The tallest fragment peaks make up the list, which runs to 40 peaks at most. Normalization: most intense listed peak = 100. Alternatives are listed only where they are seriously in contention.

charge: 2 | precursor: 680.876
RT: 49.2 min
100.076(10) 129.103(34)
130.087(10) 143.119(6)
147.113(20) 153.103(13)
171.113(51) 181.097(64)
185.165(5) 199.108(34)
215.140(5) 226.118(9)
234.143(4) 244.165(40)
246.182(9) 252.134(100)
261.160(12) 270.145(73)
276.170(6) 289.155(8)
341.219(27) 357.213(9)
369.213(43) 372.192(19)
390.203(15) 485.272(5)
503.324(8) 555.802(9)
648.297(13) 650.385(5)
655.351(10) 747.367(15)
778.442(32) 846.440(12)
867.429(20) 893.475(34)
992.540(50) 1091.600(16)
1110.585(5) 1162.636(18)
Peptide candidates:
  (+26)-ATAVVDGAFKEVK: fairly high, 90%
Mods: an acetaldehyde adduct on the N-terminus
Calculated mass: 1359.7398 Da
Matched intensity: 73%
Cleavages seen: 9 of 12
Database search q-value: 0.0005
Residues whose order the peaks leave open: A1-T2, G7-A8, K10-E11
Assignments:
mz,ion
129.103,y1-H2O+
130.087,y1-NH3+
147.113,y1+
171.113,a2+
181.097,b2-H2O+
199.108,b2+
246.182,y2+
252.134,b3-H2O+
270.145,b3+
276.170,internal FK
341.219,a4+
357.213,y3-H2O+
369.213,b4+
503.324,y4+
650.385,y5+
778.442,y7+
893.475,y8+
992.540,y9+
1091.600,y10+
1162.636,y11+

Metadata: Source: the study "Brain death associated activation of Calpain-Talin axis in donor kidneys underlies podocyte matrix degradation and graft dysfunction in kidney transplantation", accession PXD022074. Taxonomy: Homo sapiens. Recorded for this sample: run type: fraction series; material: kidney cortex biopsy, pooled; fraction: gel slice 20. Protein digestion was performed with trypsin. Spectra from Q Exactive HF.